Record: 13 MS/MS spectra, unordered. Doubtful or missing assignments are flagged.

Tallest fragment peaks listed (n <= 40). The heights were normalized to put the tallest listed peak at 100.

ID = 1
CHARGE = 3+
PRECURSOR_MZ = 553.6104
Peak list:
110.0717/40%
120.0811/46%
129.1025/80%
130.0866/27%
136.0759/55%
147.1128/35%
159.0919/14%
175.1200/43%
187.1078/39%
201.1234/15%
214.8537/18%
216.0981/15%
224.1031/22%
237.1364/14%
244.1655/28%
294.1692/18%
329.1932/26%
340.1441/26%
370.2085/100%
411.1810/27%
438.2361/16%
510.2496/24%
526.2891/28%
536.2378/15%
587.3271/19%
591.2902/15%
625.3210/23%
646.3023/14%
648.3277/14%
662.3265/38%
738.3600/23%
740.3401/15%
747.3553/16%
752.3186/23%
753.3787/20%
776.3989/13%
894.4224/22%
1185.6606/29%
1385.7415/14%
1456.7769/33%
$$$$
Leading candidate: RHPYAQAWDDALSK via the M+1 peak, probability 85%; alternatively another sequence or form, probability 15%
Protein match: ThiC-associated domain-containing protein (LOC100843013, I1GPL5)
Explained peaks: 129.1025 -> y1-H2O+; 136.0759 -> imm(Y); 110.0717 -> imm(H); 187.1078 -> b3-H2O++; 147.1128 -> y1+; 130.0866 -> y1-NH3+; 625.3210 -> b5+; 753.3787 -> b6+; 294.1692 -> b2+; 747.3553 -> b13-H2O++; 201.1234 -> y4-NH3++; 159.0919 -> imm(W)

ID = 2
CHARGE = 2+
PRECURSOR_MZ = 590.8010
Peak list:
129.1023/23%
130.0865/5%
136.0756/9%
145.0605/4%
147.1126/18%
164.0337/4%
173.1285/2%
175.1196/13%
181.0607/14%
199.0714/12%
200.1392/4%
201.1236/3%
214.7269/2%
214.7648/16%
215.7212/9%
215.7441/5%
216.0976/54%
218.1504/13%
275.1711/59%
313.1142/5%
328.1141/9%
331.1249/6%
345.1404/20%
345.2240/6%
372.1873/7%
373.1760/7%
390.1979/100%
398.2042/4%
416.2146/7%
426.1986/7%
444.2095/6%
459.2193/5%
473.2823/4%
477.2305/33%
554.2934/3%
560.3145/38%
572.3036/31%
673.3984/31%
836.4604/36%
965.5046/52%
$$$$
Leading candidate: SQEYISQGLR, probability 99%
Precursor mass error: -0.8 ppm; Protein match: Ribulose bisphosphate carboxylase/oxygenase activase, chloroplastic (LOC100836073, I1IJ15); Cleavage: one end was not made by the enzyme
Explained peaks: 216.0976 -> b2+; 965.5046 -> y8+; 560.3145 -> y5+; 836.4604 -> y7+; 673.3984 -> y6+; 345.1404 -> b3+; 175.1196 -> y1+; 199.0714 -> b2-NH3+; 328.1141 -> b3-NH3+; 136.0756 -> imm(Y); 345.2240 -> y3+; 473.2823 -> y4+; 201.1236 -> int(IS); 173.1285 -> int(IS-CO)

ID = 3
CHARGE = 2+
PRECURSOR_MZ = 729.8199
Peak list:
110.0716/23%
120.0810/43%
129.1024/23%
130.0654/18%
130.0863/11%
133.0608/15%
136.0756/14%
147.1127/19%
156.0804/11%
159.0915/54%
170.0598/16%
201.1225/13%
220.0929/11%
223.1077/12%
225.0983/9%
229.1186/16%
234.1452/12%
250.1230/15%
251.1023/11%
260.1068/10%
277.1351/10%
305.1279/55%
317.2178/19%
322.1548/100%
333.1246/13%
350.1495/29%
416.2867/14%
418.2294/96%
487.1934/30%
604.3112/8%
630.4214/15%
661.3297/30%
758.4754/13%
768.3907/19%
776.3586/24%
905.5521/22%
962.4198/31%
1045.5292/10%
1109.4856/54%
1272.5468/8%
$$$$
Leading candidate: WYFGEN[Deamidated]GWPSSK, probability 99%
Precursor mass error: +0.0 ppm; Protein match: Haloacid dehalogenase-like hydrolase domain-containing protein (LOC100823594, A0A2K2D206)
Explained peaks: 322.1548 -> a2+; 418.2294 -> y4+; 1109.4856 -> y10+; 159.0915 -> imm(W); 120.0810 -> imm(F); 962.4198 -> y9+; 661.3297 -> y6+; 350.1495 -> b2+; 776.3586 -> y7+; 129.1024 -> y1-H2O+; 147.1127 -> y1+; 136.0756 -> imm(Y); 234.1452 -> y2+; 130.0863 -> y1-NH3+; 604.3112 -> y5+; 1272.5468 -> y11+

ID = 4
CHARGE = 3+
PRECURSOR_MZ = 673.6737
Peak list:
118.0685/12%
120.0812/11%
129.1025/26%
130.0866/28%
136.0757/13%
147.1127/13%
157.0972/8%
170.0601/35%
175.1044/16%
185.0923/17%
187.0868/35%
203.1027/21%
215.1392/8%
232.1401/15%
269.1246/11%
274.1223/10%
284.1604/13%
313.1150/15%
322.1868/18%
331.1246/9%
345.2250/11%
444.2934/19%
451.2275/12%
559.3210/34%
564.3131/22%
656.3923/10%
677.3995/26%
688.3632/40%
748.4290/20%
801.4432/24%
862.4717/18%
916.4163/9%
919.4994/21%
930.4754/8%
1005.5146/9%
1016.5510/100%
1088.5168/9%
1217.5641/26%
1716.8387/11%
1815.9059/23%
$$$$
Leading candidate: TTVVDREDTAELEDVLGR via the M+1 peak, probability 99%
Protein match: Glycosyltransferase (LOC100826193, I1GZD7)
Explained peaks: 688.3632 -> y6+; 559.3210 -> y5+; 1217.5641 -> b11+; 801.4432 -> y7+; 1815.9059 -> y16+; 203.1027 -> b2+; 444.2934 -> y4+; 185.0923 -> b2-H2O+; 175.1044 -> a2+; 232.1401 -> y2+; 284.1604 -> b3-H2O+; 345.2250 -> y3+; 1716.8387 -> y15+; 1088.5168 -> b10+

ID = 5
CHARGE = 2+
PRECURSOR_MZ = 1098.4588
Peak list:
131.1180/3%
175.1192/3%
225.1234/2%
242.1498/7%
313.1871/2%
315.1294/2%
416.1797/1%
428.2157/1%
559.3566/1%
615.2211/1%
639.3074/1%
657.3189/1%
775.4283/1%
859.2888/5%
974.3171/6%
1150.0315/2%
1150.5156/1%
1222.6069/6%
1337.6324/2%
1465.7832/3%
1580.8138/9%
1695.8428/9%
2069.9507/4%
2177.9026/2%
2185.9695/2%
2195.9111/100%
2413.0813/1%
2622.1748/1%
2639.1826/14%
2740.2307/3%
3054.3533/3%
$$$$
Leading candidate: C[Pyro-carbamidomethyl]AERDEDDFNGESETAVLR, probability 35%; alternatively another sequence or form, probability 65%
Explained peaks: 2195.9111 -> precursor+; 974.3171 -> b8+; 1222.6069 -> y11+; 859.2888 -> b7+; 175.1192 -> y1+; 1337.6324 -> y12+; 775.4283 -> y7+; 615.2211 -> b5+; 559.3566 -> y5+

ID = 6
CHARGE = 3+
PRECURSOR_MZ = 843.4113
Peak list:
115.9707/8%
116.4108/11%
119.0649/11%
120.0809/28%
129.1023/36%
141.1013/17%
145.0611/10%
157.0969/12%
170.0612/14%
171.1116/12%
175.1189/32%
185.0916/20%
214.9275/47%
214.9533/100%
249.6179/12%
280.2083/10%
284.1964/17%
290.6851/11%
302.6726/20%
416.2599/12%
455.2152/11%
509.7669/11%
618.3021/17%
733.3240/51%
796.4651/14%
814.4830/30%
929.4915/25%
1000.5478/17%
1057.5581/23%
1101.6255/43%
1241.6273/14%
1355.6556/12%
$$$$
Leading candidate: FSHFVDPAGGASGGPSGAS[Formyl]PSLTGLAR, probability 40%; alternatively another sequence or form, probability 60%
Explained peaks: 733.3240 -> b6+; 175.1189 -> y1+; 814.4830 -> y8+; 120.0809 -> imm(F); 929.4915 -> y9+; 1057.5581 -> y11+; 1000.5478 -> y10+; 618.3021 -> b5+; 796.4651 -> y8-H2O+; 1241.6273 -> y13+; 416.2599 -> y4+

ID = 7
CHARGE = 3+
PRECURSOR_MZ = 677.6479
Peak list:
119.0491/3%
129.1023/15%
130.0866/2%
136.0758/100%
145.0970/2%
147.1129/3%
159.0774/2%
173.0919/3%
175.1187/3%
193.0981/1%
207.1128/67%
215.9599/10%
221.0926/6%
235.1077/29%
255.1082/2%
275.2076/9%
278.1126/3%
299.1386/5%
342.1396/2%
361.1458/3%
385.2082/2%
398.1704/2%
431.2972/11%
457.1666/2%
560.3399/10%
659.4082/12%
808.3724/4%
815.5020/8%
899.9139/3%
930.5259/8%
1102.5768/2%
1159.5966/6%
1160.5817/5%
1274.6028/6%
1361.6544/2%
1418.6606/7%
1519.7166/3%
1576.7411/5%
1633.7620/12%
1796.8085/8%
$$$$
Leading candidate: AYYGGTGSDGGDDGVVEGVKK, probability 99%
Precursor mass error: -0.5 ppm; Protein match: Uncharacterized protein (LOC100827723, I1IQE0); Cleavage: one end was not made by the enzyme
Explained peaks: 136.0758 -> imm(Y); 207.1128 -> a2+; 235.1077 -> b2+; 129.1023 -> y1-H2O+; 659.4082 -> y6+; 1633.7620 -> y18+; 431.2972 -> y4+; 560.3399 -> y5+; 275.2076 -> y2+; 815.5020 -> y8+; 930.5259 -> y9+; 1159.5966 -> y12+; 221.0926 -> int(YG); 1576.7411 -> y17+; 1519.7166 -> y16+; 147.1129 -> y1+; 278.1126 -> int(YGG); 398.1704 -> b3+; 130.0866 -> y1-NH3+; 1361.6544 -> y14+; 1102.5768 -> y11+; 385.2082 -> int(GVVE); 159.0774 -> int(GT); 193.0981 -> int(YG-CO)

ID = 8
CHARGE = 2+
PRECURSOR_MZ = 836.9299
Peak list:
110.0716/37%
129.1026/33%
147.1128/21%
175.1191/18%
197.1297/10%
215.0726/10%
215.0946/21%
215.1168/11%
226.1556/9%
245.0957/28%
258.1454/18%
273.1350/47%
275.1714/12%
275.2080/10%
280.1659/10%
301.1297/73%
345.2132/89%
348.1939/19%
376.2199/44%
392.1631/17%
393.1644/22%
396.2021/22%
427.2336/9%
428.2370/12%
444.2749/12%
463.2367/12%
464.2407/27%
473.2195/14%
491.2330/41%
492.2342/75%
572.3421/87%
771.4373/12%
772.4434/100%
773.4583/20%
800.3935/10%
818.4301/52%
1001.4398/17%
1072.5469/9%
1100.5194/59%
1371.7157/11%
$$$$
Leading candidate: HYIGEHTYVPVTQK via the M+1 peak, probability 90%
Protein match: Peptidase A1 domain-containing protein (BRADI_2g16160v3, A0A0Q3K257)
Explained peaks: 572.3421 -> y5+; 301.1297 -> b2+; 1100.5194 -> b9+; 273.1350 -> a2+; 376.2199 -> y3+; 110.0716 -> imm(H); 129.1026 -> y1-H2O+; 396.2021 -> b3-H2O+; 147.1128 -> y1+; 258.1454 -> y2-NH3+; 1001.4398 -> b8+; 275.1714 -> y2+; 1371.7157 -> y12+

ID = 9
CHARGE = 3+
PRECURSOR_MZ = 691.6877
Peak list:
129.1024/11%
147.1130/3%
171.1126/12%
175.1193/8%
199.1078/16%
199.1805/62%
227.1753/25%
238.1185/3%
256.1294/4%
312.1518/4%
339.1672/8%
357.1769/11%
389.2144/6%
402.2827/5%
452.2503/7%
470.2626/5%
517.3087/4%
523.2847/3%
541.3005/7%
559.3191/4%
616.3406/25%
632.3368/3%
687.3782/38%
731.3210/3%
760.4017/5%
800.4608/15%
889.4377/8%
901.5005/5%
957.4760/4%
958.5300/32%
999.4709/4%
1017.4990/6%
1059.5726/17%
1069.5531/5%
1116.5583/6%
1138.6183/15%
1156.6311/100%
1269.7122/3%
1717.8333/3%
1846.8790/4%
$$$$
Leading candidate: LLEYGHMLVQEQDN[Deamidated]VKR, probability 99%
Precursor mass error: +2.5 ppm; Protein match: Ribulose bisphosphate carboxylase/oxygenase activase, chloroplastic (LOC100836073, I1IJ15)
Explained peaks: 199.1805 -> a2+; 227.1753 -> b2+; 357.1769 -> int(VQE); 889.4377 -> y7+; 339.1672 -> int(VQE-H2O); 175.1193 -> y1+; 1017.4990 -> y8+; 1116.5583 -> y9+; 760.4017 -> y6+; 470.2626 -> int(LVQE); 402.2827 -> y3+; 517.3087 -> y4+; 1846.8790 -> y15+; 632.3368 -> y5+; 1717.8333 -> y14+

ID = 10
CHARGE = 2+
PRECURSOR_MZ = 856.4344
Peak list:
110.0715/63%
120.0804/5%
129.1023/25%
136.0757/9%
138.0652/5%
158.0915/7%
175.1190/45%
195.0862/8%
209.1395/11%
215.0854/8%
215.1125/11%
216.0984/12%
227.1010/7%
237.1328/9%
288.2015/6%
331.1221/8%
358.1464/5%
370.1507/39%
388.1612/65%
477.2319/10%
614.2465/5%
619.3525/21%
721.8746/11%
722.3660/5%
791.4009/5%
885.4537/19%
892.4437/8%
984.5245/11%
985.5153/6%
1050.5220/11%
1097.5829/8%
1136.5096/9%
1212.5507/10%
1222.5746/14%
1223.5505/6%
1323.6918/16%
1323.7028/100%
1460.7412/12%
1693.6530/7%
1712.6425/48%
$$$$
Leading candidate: SYHPEIVHEPAIYR via the M+1 peak, probability 99%
Protein match: Cyanate hydratase (LOC100834419, I1I4L3)
Explained peaks: 1323.7028 -> y11+; 388.1612 -> b3+; 110.0715 -> imm(H); 175.1190 -> y1+; 370.1507 -> b3-H2O+; 619.3525 -> y5+; 885.4537 -> y7+; 1460.7412 -> y12+; 984.5245 -> y8+; 721.8746 -> y12-H2O++; 209.1395 -> int(VH-CO); 136.0757 -> imm(Y); 237.1328 -> int(VH); 227.1010 -> int(PE); 158.0915 -> y1-NH3+; 614.2465 -> b5+; 722.3660 -> y12-NH3++

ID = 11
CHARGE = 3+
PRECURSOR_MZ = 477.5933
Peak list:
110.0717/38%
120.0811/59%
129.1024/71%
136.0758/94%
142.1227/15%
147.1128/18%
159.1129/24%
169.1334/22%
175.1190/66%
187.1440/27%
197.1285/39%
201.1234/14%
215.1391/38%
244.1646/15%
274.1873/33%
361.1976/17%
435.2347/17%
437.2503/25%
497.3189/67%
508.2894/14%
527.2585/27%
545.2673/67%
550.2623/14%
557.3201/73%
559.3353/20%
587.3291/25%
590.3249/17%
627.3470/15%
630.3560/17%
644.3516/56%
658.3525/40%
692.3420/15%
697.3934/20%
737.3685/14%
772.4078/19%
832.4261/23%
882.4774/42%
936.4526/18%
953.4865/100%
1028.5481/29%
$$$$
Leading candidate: SREATIQSPVWR via the M+1 peak, probability 90%
Protein match: glutamate synthase (ferredoxin) (LOC100827937, I1GRK9)
Explained peaks: 557.3201 -> y4+; 545.2673 -> b5+; 175.1190 -> y1+; 644.3516 -> y5+; 658.3525 -> b6+; 527.2585 -> b5-H2O+; 772.4078 -> y6+; 630.3560 -> a6+; 361.1976 -> y2+

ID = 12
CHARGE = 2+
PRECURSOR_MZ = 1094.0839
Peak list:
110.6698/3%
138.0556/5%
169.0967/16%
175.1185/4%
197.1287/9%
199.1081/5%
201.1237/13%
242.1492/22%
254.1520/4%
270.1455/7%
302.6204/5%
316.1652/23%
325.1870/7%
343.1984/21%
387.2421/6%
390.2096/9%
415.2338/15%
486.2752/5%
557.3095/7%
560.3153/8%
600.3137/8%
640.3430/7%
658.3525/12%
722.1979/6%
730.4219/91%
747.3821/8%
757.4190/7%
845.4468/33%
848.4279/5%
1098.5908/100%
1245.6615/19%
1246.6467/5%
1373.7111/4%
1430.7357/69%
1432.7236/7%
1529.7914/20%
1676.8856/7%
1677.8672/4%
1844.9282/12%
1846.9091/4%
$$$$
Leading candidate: AAVTPAFVGQFPGVN[Deamidated]GLGISGAR, probability 99%
Precursor mass error: +2.2 ppm
Explained peaks: 1098.5908 -> y12+; 730.4219 -> y8+; 1430.7357 -> y15+; 845.4468 -> y9+; 316.1652 -> int(PAF); 242.1492 -> b3+; 343.1984 -> b4+; 1529.7914 -> y16+; 1245.6615 -> y13+; 169.0967 -> int(PA); 415.2338 -> int(PAFV); 201.1237 -> int(VT); 658.3525 -> b7+; 390.2096 -> y4+; 560.3153 -> y6+; 600.3137 -> int(PAFVGQ); 757.4190 -> b8+; 1676.8856 -> y17+; 270.1455 -> int(TPA); 640.3430 -> b7-H2O+; 325.1870 -> b4-H2O+; 486.2752 -> y5-NH3+; 199.1081 -> int(TP); 254.1520 -> int(PGV); 175.1185 -> y1+; 1373.7111 -> y14+

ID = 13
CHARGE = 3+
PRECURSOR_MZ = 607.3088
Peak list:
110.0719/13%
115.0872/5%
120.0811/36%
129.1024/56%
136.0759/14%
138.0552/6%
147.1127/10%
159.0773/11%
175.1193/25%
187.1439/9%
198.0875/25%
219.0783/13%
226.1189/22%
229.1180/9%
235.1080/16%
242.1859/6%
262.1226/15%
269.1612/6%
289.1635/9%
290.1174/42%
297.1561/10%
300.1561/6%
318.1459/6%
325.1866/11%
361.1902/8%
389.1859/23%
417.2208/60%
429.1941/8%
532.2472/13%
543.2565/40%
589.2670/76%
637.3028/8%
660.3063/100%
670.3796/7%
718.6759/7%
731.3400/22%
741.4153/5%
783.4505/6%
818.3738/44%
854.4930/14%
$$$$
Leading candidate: LKEAIDLAM[Oxidation]SAAGDGAGGR via the M+1 peak, probability 99%
Protein match: Sucrose-phosphate synthase (LOC100828234, I1IMD8)
Explained peaks: 660.3063 -> y8+; 589.2670 -> y7+; 417.2208 -> y5+; 818.3738 -> y10+; 175.1193 -> y1+; 731.3400 -> y9+; 854.4930 -> b8+; 532.2472 -> y6+; 219.0783 -> int(AM[Oxidation]); 159.0773 -> int(SA); 229.1180 -> int(ID); 289.1635 -> y3+; 429.1941 -> int(EAID); 670.3796 -> b6+; 783.4505 -> b7+; 242.1859 -> b2+; 300.1561 -> int(AID)

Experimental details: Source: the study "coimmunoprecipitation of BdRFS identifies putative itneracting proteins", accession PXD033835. Material from Brachypodium distachyon was analysed. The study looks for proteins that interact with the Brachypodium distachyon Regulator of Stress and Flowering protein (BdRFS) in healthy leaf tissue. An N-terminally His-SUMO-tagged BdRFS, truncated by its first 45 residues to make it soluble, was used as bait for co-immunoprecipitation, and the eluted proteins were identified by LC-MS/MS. Co-IP eluates run briefly on 12.5% SDS-PAGE, excised as single band, reduced, alkylated, in-gel trypsin digested; nanoLC on C18 PepMap 25 cm, 30 min gradient; Q Exactive HF-X top-15 DDA with HCD. The proteins underwent trypsin digestion. Processing: isotope clusters collapsed and converted to charge 1; other peaks left as measured.